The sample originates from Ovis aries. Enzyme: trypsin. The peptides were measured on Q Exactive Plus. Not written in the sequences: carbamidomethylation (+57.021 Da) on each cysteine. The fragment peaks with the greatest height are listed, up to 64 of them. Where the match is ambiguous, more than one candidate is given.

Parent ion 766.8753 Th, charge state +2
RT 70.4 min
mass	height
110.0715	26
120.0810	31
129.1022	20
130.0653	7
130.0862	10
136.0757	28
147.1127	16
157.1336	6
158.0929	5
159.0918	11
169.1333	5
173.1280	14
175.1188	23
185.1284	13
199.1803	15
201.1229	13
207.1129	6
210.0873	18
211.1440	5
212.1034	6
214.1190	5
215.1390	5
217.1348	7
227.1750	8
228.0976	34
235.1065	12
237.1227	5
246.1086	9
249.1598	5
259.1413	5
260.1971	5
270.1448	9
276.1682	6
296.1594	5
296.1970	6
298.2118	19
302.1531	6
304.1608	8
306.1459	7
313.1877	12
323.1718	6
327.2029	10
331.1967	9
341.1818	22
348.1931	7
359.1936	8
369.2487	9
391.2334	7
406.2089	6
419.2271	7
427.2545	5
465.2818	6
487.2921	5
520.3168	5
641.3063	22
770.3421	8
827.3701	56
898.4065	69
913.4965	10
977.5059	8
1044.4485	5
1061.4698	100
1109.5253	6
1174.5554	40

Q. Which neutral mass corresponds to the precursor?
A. Taking the proton mass 1.00728 off the m/z and then multiplying by 2 gives 1531.736 Da.

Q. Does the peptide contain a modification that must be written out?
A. No, there is none to report.

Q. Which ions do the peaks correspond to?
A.
- 1061.4698: y9
- 898.4065: y8
- 827.3701: y7
- 1174.5554: y10
- 228.0976: b3-H2O
- 120.0810: immonium F
- 136.0757: immonium Y
- 175.1188: y1
- 641.3063: y5
- 341.1818: b4-H2O
- 199.1803: internal-LL-CO
- 173.1280: internal-SL-CO
- 201.1229: internal-SL
- 235.1065: internal-YA
- 246.1086: b3
- 331.1967: a4
- 770.3421: y6
- 359.1936: b4
- 227.1750: internal-LL
- 348.1931: internal-LYA
- 207.1129: internal-YA-CO
- 276.1682: y2
- 406.2089: y3-NH3
- 259.1413: y2-NH3
- 1044.4485: y9-NH3
- 158.0929: y1-NH3

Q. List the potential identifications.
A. ASSLLYAGESMFTR - 0.99

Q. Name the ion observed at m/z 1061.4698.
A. m/z 1061.4698, ion y9, the last 9 residues (YAGESMFTR), charge 1+.

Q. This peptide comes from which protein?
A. Uncharacterized protein (LOC101117846, A0AC11CUK2), residues 426 to 439; the same sequence is also encoded elsewhere (other genes: 3).

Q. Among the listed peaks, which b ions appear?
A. b3 and b4.